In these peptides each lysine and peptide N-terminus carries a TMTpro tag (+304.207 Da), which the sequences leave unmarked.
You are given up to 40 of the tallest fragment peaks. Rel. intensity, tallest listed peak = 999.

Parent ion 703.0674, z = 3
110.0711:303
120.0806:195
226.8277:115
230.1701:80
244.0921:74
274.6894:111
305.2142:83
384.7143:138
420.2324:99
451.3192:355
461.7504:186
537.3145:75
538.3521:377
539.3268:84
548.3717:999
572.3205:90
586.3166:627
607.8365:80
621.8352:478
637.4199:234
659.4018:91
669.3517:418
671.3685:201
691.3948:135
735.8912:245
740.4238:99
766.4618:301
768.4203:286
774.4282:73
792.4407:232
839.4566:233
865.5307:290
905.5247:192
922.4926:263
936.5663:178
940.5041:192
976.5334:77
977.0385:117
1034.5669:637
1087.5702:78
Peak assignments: 110.0711 is imm(H), 305.2142 is tag ion, 451.3192 is y1, 537.3145 is y7^2+, 538.3521 is y2, 586.3166 is b8^2+, 621.8352 is b9^2+, 637.4199 is y3, 671.3685 is b10^2+, 691.3948 is b4, 735.8912 is b11^2+, 766.4618 is y4, 774.4282 is b5-H2O, 792.4407 is b5, 865.5307 is y5, 905.5247 is b6, 936.5663 is y6, 1034.5669 is b7
Likeliest peptide: LSGETLEHAVEVSK
Conf.: 0.99
Molecular formula: C80[13C]14H157N19[15N]4O30
Theoretical neutral mass: 2106.1818 Da
Precursor error: -0.7 ppm
Backbone bonds with an ion: 10 of 13
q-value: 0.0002
Neutral mass: 2106.180 Da
Order not shown by the fragments: L1-E4

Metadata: enzyme=trypsin. Mass spectrometer: Orbitrap Fusion Lumos.